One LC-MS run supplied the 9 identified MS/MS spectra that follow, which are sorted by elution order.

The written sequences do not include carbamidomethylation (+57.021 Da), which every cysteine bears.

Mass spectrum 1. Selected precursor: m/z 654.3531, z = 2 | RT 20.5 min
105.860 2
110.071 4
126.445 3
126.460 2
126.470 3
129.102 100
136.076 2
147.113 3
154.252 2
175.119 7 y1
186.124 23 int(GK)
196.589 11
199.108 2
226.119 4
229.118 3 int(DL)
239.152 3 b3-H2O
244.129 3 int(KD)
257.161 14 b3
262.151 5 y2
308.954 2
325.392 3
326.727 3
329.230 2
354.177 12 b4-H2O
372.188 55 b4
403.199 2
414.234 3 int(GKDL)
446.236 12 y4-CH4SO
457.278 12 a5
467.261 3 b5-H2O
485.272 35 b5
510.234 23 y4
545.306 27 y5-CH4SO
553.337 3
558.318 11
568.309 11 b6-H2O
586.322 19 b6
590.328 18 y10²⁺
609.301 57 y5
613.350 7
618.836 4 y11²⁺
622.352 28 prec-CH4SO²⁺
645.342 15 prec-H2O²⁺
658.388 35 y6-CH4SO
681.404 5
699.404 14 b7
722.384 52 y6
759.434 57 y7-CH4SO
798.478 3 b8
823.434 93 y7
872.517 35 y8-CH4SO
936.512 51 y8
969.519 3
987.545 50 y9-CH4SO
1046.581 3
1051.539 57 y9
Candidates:
#1 AGKDLTIVTM[+15.9949]SR: near certain, 99%
Backbone bonds with an ion: 10 of 11
Order taken from the database: T9-M10

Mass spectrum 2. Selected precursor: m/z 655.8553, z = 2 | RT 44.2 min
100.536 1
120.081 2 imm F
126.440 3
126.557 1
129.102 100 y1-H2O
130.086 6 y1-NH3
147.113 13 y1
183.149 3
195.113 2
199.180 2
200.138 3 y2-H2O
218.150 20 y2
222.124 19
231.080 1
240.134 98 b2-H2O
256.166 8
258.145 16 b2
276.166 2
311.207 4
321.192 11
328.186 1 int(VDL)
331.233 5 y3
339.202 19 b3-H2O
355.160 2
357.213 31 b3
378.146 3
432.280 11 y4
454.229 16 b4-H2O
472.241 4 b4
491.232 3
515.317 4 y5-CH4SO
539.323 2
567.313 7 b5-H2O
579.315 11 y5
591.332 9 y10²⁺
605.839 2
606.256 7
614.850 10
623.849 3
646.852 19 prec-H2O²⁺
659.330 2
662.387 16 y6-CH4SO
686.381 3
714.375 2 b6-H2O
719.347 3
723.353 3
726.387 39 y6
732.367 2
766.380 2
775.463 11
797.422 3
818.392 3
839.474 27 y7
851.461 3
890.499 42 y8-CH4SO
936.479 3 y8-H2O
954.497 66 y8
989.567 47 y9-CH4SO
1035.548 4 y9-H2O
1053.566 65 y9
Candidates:
#1 EKVDLFM[+15.9949]TIAK: near certain, 99%
Backbone bonds with an ion: 10 of 10
Order taken from the database: none

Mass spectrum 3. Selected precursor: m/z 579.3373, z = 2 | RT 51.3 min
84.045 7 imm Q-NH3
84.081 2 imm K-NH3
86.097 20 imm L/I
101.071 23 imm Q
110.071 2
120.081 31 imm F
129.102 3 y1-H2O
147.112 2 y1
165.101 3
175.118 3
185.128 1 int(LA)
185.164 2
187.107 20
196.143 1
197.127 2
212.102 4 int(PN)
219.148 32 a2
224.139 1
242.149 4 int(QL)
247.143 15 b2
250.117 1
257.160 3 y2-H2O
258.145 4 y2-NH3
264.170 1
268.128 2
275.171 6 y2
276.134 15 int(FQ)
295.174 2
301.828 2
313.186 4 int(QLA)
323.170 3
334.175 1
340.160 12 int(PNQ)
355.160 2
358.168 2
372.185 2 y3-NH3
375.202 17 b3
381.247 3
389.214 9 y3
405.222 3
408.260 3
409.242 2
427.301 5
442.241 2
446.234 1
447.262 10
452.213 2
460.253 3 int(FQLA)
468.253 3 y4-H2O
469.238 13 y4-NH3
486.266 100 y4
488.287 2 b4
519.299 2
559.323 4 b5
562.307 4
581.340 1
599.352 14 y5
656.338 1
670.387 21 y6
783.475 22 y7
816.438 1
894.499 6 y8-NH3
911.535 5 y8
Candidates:
#1 VFQLAIPNQK: near certain, 99%
Backbone bonds with an ion: 8 of 9
Order taken from the database: V1-F2

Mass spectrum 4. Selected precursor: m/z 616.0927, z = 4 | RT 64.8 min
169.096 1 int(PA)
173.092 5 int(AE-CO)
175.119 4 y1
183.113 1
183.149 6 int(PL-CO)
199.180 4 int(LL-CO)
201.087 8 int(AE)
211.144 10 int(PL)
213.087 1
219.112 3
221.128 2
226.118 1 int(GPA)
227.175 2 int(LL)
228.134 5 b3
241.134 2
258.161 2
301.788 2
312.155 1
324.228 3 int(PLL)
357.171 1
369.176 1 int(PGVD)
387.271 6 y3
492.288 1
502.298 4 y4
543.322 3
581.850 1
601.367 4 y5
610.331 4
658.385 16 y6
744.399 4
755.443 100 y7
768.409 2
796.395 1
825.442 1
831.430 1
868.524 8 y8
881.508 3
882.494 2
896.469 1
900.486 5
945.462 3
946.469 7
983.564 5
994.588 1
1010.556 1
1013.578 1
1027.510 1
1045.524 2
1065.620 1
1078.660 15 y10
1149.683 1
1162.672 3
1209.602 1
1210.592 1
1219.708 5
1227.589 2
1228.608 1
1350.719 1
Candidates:
#1 GVAEMGPALKDDKAPLLPGVDIVR: very likely, 90%
Backbone bonds with an ion: 9 of 23
Order taken from the database: G1-A3, E4-A14, P15-L16, I22-V23

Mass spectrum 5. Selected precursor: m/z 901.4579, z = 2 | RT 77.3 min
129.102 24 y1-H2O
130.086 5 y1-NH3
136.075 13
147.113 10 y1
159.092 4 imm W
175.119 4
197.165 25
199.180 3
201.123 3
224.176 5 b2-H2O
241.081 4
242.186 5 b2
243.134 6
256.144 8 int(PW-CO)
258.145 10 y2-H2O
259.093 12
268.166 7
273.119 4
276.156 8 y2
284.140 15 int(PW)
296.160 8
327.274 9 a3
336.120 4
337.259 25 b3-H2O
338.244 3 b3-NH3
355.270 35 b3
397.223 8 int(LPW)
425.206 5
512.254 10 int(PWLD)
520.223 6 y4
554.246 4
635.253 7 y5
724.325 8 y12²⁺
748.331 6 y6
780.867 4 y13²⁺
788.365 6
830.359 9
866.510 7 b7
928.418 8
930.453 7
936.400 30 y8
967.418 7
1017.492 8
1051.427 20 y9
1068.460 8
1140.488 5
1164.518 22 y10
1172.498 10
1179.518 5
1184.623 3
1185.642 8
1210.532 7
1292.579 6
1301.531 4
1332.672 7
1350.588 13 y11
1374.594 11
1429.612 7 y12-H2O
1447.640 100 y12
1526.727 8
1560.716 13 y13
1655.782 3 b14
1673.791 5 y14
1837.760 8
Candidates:
#1 KLLPWLDGMLDEDEK: near certain, 99%
Backbone bonds with an ion: 12 of 14
Order taken from the database: G8-M9, E12-D13

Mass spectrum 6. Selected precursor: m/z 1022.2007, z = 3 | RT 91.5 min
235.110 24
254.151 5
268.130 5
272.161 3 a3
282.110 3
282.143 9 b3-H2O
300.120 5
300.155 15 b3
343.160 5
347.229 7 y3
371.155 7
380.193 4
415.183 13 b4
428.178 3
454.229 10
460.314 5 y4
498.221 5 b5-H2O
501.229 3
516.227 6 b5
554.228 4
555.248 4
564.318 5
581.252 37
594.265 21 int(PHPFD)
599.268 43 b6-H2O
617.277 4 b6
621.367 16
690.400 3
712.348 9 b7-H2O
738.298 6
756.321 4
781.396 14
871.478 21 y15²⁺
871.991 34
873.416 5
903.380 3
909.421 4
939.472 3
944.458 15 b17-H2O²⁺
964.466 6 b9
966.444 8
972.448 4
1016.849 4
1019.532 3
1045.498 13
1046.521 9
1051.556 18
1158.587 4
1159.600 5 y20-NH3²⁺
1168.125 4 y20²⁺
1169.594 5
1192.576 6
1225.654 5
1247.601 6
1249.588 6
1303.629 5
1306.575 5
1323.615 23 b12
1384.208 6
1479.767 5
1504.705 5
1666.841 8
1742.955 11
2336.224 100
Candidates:
#1 [+42.0106]-GSIDTTLPHPFDPLSREEIENTILTVK: very likely, 90%
Backbone bonds with an ion: 9 of 26
Order taken from the database: G1-I3, P8-H9, P10-D12, P13-I23, T25-K27

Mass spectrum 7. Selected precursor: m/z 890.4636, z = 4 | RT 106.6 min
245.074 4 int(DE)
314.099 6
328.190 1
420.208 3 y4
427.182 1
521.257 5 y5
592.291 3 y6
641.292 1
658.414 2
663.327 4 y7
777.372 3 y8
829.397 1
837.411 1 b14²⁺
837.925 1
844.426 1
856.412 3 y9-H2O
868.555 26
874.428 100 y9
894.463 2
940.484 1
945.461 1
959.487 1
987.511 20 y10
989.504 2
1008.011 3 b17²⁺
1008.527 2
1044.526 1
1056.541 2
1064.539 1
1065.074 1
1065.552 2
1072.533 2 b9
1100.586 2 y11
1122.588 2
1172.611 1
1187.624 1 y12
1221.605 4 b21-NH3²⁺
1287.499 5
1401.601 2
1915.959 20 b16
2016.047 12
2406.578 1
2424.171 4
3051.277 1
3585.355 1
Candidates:
#1 QKIETELETVCKDVLEVLDESLIPNAATGESK: very likely, 90%
Backbone bonds with an ion: 13 of 31
Order taken from the database: Q1-T9, V10-V14, L15-E16, L18-E20, G29-K32

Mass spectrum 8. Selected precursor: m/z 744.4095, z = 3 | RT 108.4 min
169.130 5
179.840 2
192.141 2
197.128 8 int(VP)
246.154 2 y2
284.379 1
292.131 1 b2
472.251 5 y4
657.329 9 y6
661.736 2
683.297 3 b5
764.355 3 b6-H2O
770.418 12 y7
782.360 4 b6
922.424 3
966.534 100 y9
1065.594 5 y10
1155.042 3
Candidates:
#1 QYYDIVLSAIVPVLNAPEAR: very likely, 90%
Backbone bonds with an ion: 9 of 19
Order taken from the database: Q1-Y2, Y3-I5, L7-I10, P12-V13, N15-A16, P17-E18, A19-R20

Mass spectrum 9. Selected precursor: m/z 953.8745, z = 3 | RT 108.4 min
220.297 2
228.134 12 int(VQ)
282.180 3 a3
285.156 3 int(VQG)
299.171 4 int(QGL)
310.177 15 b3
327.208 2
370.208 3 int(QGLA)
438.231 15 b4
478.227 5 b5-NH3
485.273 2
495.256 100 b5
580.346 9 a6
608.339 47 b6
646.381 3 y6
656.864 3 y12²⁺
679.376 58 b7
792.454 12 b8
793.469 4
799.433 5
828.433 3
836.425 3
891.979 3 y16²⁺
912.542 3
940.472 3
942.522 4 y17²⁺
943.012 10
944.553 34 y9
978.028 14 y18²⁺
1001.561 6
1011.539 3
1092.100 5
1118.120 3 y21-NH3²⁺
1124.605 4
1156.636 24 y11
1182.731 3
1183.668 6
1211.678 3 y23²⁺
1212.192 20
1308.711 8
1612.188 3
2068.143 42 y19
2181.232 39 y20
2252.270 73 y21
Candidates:
#1 [-17.0265]-QVVQGLALLATQQTLRPDGQISLLASR: near certain, 99%
Backbone bonds with an ion: 13 of 26
Order taken from the database: Q1-V3, Q12-L15, P17-D18, G19-I21, S22-R27

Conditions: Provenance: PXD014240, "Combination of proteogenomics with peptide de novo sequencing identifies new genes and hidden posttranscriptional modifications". Species of origin: Sordaria macrospora. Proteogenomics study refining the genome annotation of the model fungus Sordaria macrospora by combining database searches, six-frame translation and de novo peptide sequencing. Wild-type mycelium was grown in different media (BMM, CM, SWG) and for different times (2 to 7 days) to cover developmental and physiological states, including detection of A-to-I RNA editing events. Experimental condition: strain: R19027 (wild type); genotype: wild type; genome: PRJNA391581; material: mycelium; time: 7 days; medium: BMM liquid medium; method: trypsin digestion, pH 8. Proteins were digested with trypsin.